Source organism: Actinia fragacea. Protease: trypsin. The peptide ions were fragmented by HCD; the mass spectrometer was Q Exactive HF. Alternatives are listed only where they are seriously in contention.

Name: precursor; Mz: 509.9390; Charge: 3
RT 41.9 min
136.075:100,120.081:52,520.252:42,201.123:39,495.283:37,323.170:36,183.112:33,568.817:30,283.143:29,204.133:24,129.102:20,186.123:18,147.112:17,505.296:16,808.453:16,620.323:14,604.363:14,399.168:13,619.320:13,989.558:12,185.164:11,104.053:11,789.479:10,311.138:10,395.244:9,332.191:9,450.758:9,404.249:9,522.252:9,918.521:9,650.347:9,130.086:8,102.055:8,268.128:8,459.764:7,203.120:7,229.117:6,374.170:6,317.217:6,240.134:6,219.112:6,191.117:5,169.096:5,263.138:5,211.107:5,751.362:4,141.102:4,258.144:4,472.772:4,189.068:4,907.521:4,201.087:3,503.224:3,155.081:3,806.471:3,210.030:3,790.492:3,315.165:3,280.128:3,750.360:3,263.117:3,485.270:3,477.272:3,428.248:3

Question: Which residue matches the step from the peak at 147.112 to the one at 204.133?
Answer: The residue mass of glycine (G) is 57.021, which matches the gap of 57.021.

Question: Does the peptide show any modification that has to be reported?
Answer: Yep: carbamidomethylation on K7.

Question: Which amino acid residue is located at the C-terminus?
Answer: Lysine (K)

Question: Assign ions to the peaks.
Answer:
- 147.112: y1
- 204.133: y2
- 317.217: y3
- 404.249: y4
- 505.296: y5
- 604.363: y6
- 789.479: y7
- 395.244: y7^2
- 918.521: y8
- 459.764: y8^2
- 989.558: y9
- 495.283: y9^2
- 568.817: y10^2
- 650.347: y11^2
- 229.117: b2
- 129.102: y1-H2O
- 130.086: y1-NH3
- 186.123: y2-H2O
- 450.758: y8-H2O^2
- 211.107: b2-H2O
- 374.170: b3-H2O
- 102.055: a1
- 201.123: a2
- 191.117: internal-FA-CO
- 201.087: internal-AE
- 219.112: internal-FA
- 240.134: internal-SLG-H2O
- 258.144: internal-SLG
- 263.138: internal-VY
- 283.143: internal-YF-CO
- 311.138: internal-YF
- 315.165: internal-EK[Carbamidomethyl]
- 485.270: internal-AEK[Carbamidomethyl]V
- 120.081: immonium F
- 136.075: immonium Y

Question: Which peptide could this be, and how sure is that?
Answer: EVYFAEK[Carbamidomethyl]VTSLGK, probability 0.90

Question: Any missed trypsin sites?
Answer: None present.

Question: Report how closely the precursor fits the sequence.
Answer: Compared with the calculated m/z (509.9400), the error amounts to -1.9 ppm.

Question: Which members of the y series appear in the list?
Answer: y1, y2, y3, y4, y5, y6, y7, y8, y9, y10 and y11.

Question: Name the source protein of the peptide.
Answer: Cysteine-rich protein 2-like (LOC116297631, A0A6P8I2K4, Actinia tenebrosa), residues 91 to 103.